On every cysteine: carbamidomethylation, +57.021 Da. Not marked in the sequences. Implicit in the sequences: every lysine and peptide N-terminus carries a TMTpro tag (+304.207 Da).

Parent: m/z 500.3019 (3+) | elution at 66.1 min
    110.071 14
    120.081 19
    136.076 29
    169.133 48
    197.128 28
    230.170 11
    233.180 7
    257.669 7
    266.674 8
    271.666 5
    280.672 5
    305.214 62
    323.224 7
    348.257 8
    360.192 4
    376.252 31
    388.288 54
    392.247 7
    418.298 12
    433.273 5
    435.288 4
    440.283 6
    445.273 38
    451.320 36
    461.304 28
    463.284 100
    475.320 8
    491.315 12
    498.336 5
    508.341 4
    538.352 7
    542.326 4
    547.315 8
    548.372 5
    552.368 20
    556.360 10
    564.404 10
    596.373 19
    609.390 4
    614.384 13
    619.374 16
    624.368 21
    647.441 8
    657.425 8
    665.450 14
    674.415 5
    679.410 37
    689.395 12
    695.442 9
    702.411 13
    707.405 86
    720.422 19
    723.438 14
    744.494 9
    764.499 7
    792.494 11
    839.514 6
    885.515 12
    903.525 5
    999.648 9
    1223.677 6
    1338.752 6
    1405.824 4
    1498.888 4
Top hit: unassigned

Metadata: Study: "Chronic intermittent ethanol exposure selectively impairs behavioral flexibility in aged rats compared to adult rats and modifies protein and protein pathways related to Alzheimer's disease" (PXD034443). Species of origin: Rattus norvegicus. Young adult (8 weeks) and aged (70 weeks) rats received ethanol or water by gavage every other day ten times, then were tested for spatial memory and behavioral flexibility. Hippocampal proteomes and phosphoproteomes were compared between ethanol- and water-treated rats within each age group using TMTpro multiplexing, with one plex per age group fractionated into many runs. Sample conditions: material: hippocampus; time: aged (70 weeks old at start); tmt mix: ethanol gavage and water gavage rats; fraction: 5. Protease: trypsin. Run on Q Exactive HF.